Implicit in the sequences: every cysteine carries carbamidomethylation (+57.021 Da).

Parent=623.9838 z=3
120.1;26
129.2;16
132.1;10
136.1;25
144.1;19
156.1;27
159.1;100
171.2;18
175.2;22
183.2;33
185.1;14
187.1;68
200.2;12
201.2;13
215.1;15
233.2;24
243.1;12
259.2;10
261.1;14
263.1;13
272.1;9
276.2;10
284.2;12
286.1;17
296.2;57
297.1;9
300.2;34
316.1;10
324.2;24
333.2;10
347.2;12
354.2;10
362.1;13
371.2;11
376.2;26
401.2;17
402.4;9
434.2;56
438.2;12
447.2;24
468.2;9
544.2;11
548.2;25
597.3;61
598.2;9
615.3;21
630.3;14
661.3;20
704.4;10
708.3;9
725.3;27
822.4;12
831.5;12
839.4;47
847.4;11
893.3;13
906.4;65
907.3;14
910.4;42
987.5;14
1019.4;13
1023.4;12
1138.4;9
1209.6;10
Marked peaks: y(1) +R at 175.2; y(2) +T at 276.2; y(3) +A at 347.2; y(4) +S at 434.2; y(5) +Y at 597.3; y(6) +Q at 725.3; y(7) +N at 839.4; y(8) +A at 910.4; y(9) +I at 1023.4; y(10) +D at 1138.4; y(11) +A at 1209.6; b(2) +SV at 187.1; b(3) +L at 300.2; b(4) +F at 447.2; b(6) +DV at 661.3; b(8) +AD at 847.4; y(6)-NH3 at 708.3; y(7)-NH3 at 822.4; b(5)-H2O at 544.2; a(2) at 159.1; a(3) at 272.1; a(7) at 704.4; immonium F at 120.1; immonium Y at 136.1; y(5) M+1 at 598.2
Top hit: SVLFDVADIANQYSATR [0.99]
Chemical formula: C82H128N22O28 | Error: +1.5 ppm | Protein's organism: Salmonella phage | Observed mass: 1868.930 Da

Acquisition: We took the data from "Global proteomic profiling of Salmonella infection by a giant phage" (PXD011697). The sample is from Salmonella phage SPN3US. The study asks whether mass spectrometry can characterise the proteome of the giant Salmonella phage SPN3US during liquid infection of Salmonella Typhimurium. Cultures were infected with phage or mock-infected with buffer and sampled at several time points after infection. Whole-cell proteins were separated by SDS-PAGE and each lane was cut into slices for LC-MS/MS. Sample details: material: cells; medium: M9CA medium with glucose. Proteins were cut into peptides with trypsin. The instrument used was Orbitrap Fusion Lumos. Fragment m/z values are accurate only to about 0.5.